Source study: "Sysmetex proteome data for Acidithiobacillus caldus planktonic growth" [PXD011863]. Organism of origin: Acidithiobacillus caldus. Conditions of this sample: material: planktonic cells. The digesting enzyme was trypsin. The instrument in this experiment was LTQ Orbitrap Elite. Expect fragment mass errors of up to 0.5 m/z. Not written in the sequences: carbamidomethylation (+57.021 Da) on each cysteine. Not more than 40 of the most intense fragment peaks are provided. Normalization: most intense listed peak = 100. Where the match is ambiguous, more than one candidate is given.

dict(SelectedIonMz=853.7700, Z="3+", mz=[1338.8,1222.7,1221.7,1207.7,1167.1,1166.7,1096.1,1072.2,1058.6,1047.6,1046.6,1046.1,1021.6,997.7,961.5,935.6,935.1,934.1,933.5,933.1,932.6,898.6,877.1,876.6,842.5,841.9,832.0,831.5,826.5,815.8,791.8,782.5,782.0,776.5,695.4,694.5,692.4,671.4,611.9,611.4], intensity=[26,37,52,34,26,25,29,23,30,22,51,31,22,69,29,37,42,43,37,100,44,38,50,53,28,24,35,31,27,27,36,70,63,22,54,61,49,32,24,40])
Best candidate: [Carbamyl]-VNLVMAQVVPLMPSDQAFASGVDK
Confidence: very weak
Alternatives: -
Fragment annotation: 1221.7 is y12 | 611.4 is y12^2 | 782.0 is y15^2 | 831.5 is y16^2 | 1046.1 is y20^2 | 671.4 is b6 | 898.6 is b8 | 997.7 is b9 | 1338.8 is b12 | 776.5 is y8-18 | 1222.7 is y12 iso1